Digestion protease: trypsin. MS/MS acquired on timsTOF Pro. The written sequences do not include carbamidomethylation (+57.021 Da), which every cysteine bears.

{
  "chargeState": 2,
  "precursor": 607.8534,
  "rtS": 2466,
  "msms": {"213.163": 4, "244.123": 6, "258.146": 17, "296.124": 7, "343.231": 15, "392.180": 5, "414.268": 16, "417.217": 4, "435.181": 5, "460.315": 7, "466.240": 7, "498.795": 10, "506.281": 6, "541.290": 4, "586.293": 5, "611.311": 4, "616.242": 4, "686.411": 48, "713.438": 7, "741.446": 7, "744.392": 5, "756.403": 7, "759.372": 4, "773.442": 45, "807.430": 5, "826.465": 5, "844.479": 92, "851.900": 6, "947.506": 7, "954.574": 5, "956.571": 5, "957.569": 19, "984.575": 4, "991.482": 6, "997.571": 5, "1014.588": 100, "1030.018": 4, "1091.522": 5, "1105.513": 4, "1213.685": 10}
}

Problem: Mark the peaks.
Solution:
m/z 460.315: y4
m/z 686.411: y6 +PE
m/z 773.442: y7 +S
m/z 844.479: y8 +A
m/z 957.569: y9 +L
m/z 1014.588: y10 +G
m/z 258.146: b3 +SIG
m/z 826.465: y8-18
m/z 498.795: y10-18^2

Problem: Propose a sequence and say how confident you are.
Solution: SIGLASPESILK
Conf.: 0.99
Next best: none in contention

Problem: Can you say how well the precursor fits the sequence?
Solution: By calculation the m/z is 607.8532, which means an error of +0.4 ppm.

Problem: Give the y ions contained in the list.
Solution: y4, y6, y7, y8, y9 and y10.

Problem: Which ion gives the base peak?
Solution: The peak at m/z 1014.588 is y10: the last 10 residues (GLASPESILK), charge 1+.

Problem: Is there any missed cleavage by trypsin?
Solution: No missed cleavages.